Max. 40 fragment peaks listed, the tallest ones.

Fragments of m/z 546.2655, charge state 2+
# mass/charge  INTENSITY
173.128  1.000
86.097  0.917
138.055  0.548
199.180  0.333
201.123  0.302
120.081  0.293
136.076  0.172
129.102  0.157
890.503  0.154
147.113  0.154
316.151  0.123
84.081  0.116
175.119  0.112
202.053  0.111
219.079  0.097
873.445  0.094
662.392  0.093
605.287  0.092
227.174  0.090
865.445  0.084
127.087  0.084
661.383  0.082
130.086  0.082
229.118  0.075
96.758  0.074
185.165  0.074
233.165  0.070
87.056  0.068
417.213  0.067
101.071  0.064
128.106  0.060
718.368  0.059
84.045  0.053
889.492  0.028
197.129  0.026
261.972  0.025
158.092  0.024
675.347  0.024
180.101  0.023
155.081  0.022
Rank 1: AM[+15.9949]PTFAFYK (90%)
Modified residues: oxidation on M2 | Formula: C53H74N10O13S | Calculated monoisotopic mass: 1090.5158 Da | Mass error: +0.6 ppm | Explained intensity: 20% | Bond coverage: 3 of 8 | Measured neutral mass: 1090.516 Da | Residues the ladder does not order: A1-M2, P3-T4, F5-Y8
Assigned peaks: 120.081 = Imm-F; 136.076 = Imm-Y; 129.102 = y1-H2O; 147.113 = y1; 84.081 = Imm-K-NH3; 219.079 = b2; 873.445 = y7; 130.086 = y1-NH3; 675.347 = y5; 155.081 = b2-CH4SO

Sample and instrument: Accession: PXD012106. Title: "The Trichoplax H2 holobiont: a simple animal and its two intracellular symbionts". Organism: Trichoplax sp. H2. The sample: material: whole animals. The protease here was trypsin. Recorded with HCD fragmentation (instrument: Q Exactive).